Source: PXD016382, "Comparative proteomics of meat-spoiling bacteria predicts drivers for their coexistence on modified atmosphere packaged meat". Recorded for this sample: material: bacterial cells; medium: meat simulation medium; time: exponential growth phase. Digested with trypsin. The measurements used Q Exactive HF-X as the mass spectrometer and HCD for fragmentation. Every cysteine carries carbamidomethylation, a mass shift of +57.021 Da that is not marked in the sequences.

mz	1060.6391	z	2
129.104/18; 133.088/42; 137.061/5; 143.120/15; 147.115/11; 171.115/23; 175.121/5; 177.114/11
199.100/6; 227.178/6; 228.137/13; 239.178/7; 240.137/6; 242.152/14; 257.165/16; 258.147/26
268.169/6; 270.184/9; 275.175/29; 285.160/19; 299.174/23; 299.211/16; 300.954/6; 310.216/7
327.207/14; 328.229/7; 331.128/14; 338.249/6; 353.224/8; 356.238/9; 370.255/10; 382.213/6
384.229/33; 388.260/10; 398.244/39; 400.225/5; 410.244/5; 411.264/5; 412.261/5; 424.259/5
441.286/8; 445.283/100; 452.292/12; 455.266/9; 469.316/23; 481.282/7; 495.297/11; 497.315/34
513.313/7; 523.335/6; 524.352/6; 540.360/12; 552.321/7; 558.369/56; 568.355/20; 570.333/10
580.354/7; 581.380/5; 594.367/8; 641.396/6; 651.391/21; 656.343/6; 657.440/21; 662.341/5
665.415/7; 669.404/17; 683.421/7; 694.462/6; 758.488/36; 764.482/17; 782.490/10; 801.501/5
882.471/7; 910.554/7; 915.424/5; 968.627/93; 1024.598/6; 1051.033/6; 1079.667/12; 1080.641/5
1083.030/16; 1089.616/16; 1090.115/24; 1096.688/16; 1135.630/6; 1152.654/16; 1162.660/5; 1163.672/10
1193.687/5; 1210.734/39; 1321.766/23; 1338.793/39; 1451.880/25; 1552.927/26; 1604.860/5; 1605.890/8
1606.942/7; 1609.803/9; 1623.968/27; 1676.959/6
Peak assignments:
y1 +K 147.115
y2 +Q 275.175
y3 +I 388.260
y4 +G 445.283
y5 +I 558.369
y6 +V 657.440
y7 +T 758.488
y9 +PI 968.627
y10 +Q 1096.688
y11 +N 1210.734
y12 +Q 1338.793
y13 +L 1451.880
y14 +T 1552.927
y15 +A 1623.968
b2 +AV 171.115
b3 +V 270.184
b4 +G 327.207
b5 +G 384.229
b6 +I 497.315
b7 +A 568.355
b8 +T 669.404
b9 +L 782.490
b10 +Q 910.554
b11 +N 1024.598
b12 +Q 1152.654
y1-H2O 129.104
y2-H2O 257.165
y2-NH3 258.147
y10-NH3 1079.667
y12-NH3 1321.766
y15-NH3 1606.942
b8-H2O 651.391
b9-H2O 764.482
b12-NH3 1135.630
a2 143.120
a4 299.211
a7 540.360
int. GGI 228.137
int. LQ 242.152
int. GIQ 299.174
int. PITV 411.264
int. IGIQ 412.261
int. PITVI 524.352
Call: AVVGGIATLQNQPITVIGIQK
Conf.: high, 99%
Mods: none
Elemental formula: C95H166N26O28
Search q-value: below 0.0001
Neutral mass: 2119.264 Da
Order taken from the database: A1-V2, P13-I14